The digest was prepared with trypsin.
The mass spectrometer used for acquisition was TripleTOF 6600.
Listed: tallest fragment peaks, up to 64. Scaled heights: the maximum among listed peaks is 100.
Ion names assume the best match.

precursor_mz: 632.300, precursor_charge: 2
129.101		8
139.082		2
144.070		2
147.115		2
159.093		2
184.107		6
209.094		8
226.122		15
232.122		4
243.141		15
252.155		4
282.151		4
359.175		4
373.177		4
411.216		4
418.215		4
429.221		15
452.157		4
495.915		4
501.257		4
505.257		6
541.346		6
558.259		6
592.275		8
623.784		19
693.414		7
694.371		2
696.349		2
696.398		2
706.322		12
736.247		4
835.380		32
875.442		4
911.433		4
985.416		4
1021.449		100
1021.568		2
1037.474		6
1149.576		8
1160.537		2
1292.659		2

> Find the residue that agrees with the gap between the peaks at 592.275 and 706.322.
The gap equals 114.047 and corresponds to asparagine (N), which has a residue mass of 114.043.

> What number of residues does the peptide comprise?
10 residues long.

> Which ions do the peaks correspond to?
1021.449: y8; 835.380: y7; 623.784: prec-17^2+; 429.221: b3; 226.122: b2-17; 243.141: b2; 706.322: y6; 592.275: y5; 505.257: y4; 558.259: b4; 411.216: b3-18; 418.215: y3; 159.093: immonium W

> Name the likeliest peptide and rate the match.
1. NKWENSSWGR | firm, 99%

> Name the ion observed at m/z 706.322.
The m/z 706.322 peak is y6, meaning the last 6 residues (NSSWGR), charge 1+.

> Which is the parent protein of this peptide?
60S ribosomal protein like (CEY00_Acc08755, A0A2R6R8M0), residues 81 to 90; it is shared, with other genes numbering 6.